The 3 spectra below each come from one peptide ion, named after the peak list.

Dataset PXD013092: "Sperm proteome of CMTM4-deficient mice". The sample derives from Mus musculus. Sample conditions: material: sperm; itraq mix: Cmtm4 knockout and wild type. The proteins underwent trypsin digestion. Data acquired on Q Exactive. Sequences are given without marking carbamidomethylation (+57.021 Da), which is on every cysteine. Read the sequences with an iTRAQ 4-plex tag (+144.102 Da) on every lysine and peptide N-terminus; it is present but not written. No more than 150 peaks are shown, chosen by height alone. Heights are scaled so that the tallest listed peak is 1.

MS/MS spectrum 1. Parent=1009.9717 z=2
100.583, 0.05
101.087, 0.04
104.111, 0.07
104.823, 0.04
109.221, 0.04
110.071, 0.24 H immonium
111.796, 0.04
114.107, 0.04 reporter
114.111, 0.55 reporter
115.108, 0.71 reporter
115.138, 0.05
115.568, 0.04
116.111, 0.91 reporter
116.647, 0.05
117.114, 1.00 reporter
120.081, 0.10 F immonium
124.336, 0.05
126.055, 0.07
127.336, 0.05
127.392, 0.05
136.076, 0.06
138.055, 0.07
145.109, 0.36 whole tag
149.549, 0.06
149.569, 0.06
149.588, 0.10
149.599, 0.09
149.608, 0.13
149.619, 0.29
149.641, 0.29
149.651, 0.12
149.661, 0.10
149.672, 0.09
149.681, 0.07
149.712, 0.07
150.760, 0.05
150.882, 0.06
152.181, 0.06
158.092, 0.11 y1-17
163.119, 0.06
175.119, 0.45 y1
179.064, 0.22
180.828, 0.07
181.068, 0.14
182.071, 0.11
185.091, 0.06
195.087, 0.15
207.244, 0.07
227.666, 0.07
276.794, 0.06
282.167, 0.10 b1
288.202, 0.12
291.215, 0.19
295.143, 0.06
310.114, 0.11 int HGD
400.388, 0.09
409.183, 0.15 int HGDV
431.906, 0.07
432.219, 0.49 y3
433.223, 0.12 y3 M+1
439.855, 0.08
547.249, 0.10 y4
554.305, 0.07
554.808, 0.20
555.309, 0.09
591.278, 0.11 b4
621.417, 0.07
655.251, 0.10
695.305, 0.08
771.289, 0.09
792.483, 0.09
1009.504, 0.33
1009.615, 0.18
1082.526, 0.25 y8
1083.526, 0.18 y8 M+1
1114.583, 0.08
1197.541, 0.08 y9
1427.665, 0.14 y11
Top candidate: HHGDVMDLQFFDQER with an M+1 precursor
How sure: 0.99
Alternatives: n/a
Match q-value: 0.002

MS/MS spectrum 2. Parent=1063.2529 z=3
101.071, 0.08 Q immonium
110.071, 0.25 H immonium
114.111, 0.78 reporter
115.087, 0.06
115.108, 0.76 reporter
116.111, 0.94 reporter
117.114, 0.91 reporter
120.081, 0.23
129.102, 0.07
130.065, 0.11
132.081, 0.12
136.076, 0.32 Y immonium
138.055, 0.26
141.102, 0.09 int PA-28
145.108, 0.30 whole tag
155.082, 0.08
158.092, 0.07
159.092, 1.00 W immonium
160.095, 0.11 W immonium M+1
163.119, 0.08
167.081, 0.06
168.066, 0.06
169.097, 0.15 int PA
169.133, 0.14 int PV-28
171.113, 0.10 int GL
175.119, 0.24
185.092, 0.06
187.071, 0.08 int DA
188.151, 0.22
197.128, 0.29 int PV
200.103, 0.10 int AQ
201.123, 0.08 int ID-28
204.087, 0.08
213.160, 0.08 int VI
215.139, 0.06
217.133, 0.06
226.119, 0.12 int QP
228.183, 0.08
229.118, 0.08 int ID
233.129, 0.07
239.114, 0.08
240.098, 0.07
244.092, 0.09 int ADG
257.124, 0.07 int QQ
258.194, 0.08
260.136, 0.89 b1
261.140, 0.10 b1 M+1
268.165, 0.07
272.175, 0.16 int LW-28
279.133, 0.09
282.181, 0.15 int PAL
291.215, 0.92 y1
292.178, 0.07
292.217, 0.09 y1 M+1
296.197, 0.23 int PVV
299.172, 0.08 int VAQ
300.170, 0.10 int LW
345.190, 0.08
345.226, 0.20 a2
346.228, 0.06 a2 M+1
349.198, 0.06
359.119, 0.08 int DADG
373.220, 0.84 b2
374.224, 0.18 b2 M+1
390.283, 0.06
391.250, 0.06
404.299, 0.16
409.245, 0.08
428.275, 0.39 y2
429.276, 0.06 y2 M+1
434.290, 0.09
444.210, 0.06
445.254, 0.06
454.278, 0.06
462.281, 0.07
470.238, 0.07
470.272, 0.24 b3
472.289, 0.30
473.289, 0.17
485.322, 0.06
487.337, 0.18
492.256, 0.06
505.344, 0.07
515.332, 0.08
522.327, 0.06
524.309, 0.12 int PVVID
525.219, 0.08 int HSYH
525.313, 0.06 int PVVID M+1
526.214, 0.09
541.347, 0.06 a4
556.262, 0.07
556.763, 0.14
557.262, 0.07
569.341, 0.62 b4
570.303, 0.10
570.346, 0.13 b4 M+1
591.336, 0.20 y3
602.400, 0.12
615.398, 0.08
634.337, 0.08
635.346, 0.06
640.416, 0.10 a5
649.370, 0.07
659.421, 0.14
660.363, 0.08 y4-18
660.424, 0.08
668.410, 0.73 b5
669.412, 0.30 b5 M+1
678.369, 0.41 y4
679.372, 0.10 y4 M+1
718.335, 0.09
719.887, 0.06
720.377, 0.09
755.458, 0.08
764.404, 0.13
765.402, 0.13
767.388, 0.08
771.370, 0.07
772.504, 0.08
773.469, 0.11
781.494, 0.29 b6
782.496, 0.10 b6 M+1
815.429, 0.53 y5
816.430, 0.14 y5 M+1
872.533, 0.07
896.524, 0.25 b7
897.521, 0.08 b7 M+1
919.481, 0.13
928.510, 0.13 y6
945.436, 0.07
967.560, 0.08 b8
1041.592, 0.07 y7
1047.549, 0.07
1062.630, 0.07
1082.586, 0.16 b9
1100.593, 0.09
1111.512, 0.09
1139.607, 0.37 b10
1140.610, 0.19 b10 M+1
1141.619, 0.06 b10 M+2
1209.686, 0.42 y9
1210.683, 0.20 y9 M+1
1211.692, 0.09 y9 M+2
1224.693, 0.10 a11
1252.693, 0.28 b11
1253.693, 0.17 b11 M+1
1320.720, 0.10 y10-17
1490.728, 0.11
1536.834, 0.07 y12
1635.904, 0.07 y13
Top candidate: DIPVVIDADGLWLVAQQPALIHSYHK with an M+1 precursor
How sure: 0.95
Alternatives: n/a
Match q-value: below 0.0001

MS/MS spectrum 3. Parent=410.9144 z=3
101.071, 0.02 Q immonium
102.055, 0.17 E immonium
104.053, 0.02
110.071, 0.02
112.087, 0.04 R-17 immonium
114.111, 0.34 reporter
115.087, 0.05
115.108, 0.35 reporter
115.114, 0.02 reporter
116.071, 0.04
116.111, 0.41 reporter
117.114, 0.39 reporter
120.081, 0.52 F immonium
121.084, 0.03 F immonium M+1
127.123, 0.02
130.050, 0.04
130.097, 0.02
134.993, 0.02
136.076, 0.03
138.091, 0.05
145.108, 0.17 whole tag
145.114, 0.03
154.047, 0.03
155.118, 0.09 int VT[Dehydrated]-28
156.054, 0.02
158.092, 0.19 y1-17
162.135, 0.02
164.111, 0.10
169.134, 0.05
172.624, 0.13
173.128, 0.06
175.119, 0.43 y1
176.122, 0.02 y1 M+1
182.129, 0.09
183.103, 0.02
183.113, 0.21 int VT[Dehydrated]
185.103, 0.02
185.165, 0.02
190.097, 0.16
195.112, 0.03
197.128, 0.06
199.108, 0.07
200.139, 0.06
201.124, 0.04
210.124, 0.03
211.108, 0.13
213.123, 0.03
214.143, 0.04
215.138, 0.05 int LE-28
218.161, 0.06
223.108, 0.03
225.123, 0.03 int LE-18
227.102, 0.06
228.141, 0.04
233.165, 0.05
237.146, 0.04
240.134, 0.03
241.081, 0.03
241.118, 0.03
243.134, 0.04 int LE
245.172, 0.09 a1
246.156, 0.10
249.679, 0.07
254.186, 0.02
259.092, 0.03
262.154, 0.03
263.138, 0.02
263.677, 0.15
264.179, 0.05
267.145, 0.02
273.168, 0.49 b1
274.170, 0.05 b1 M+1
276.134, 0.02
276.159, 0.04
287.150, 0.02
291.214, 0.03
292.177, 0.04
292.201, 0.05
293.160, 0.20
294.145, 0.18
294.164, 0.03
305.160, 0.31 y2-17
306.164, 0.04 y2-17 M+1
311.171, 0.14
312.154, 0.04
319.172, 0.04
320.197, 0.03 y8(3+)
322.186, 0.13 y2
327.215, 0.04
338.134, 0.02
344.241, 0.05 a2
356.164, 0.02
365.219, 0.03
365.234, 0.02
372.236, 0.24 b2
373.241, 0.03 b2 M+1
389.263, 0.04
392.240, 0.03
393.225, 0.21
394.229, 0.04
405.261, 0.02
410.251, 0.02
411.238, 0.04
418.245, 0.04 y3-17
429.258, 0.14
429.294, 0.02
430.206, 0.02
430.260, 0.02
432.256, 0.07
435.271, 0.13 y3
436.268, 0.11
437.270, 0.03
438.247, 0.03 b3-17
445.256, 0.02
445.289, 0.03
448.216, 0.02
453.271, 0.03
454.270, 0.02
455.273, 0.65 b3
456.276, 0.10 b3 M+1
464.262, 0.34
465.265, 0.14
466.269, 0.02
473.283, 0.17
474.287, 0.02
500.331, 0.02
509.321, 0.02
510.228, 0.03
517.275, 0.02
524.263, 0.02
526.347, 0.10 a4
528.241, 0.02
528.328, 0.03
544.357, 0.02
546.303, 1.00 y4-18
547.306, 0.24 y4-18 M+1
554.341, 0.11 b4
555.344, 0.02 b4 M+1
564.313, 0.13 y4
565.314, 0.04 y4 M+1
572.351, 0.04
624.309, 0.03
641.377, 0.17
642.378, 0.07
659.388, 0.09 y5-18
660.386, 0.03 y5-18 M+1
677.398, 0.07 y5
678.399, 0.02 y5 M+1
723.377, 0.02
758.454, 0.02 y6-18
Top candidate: QVT[Dehydrated]VLELFR
How sure: 0.85
Alternatives: another sequence or form [0.15]